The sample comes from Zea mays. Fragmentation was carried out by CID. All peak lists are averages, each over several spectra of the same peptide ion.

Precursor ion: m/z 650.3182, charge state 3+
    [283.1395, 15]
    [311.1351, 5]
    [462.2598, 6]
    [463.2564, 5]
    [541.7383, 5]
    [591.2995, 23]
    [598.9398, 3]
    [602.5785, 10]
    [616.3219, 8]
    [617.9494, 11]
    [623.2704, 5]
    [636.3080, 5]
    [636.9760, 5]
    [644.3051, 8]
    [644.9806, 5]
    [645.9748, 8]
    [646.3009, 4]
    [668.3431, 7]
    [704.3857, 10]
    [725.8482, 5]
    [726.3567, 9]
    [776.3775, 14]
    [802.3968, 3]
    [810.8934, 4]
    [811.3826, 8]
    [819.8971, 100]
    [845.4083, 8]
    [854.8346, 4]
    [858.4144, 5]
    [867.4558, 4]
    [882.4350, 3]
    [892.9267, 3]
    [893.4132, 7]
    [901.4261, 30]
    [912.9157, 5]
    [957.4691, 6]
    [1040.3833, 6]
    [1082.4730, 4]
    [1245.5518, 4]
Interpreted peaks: y4 (462.2598); y5 (591.2995); y6 (704.3857); y7 (867.4558); y11^2 (668.3431); y12^2 (725.8482); y13^2 (776.3775); y14^2 (819.8971); y15^2 (901.4261); b2 (311.1351); b9 (1082.4730); b9^2 (541.7383); b10 (1245.5518); b10^2 (623.2704); y14-18^2 (810.8934); y14-17^2 (811.3826); y15-17^2 (892.9267); a2 (283.1395); prec-18^3 (644.3051); y15-17^2 isotope (893.4132)
Rank 1: FYSTDRPTNYIESSLR
ID confidence: 99%
Next best: -
Modifications: none; Formula: C86H129N23O29; Calculated monoisotopic mass: 1947.9327 Da; Bond coverage: 9 of 15; Order taken from the database: R6-N9, S13-R16